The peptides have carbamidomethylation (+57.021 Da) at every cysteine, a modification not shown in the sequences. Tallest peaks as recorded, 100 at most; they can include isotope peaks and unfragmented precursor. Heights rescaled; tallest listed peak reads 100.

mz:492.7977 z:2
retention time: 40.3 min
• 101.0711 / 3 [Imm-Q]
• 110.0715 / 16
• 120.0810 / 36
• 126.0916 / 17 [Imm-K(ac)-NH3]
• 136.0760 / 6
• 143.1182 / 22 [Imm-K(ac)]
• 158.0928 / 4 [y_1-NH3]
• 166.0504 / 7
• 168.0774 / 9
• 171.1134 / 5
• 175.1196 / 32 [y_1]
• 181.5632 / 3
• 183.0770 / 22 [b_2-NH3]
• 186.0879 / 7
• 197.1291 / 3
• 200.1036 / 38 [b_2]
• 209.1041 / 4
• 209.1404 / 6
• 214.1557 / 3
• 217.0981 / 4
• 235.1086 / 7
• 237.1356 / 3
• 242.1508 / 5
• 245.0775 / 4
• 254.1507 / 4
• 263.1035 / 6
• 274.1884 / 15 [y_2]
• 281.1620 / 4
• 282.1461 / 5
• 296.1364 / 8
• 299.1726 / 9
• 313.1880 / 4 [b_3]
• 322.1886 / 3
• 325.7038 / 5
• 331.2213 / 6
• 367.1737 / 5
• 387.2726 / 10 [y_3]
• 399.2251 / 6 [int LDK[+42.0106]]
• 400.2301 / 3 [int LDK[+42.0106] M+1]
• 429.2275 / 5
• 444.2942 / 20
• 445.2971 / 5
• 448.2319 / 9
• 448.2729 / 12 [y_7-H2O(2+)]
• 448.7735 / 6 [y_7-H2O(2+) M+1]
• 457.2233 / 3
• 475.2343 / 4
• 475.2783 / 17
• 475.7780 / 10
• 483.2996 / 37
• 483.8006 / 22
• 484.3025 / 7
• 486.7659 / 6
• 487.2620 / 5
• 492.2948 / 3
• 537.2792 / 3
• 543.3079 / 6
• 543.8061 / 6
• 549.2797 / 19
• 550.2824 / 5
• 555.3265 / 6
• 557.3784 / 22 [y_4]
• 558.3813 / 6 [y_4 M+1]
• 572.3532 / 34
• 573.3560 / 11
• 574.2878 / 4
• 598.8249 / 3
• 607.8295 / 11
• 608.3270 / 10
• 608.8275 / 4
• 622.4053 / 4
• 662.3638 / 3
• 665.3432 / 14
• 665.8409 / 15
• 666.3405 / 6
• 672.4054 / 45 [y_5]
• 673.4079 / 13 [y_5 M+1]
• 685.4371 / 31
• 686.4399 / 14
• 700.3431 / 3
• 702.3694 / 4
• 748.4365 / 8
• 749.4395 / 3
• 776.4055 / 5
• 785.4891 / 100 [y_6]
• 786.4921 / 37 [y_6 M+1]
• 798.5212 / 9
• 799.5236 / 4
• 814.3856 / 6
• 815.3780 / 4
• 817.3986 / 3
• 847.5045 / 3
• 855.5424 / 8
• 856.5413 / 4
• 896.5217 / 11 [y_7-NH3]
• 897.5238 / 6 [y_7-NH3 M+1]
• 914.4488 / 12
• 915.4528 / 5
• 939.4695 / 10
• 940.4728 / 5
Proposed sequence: AQLDK[+42.0106]LVR (0.99)
Modifications: acetylation on K5
Theoretical neutral mass: 983.5764 Da
Precursor error: +4.5 ppm
Matched intensity: 40%
Bonds covered: 6 of 7
Species: Saccharomyces cerevisiae
Precursor neutral mass: 983.581 Da
Order taken from the database: A1-Q2

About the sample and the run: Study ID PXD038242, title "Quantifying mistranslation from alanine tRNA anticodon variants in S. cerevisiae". This one is from Saccharomyces cerevisiae. Recorded for this sample: material: cells; medium: medium lacking leucine and uracil. The peptides result from digestion with trypsin. The peptide ions were fragmented by HCD; the mass spectrometer was Orbitrap Eclipse.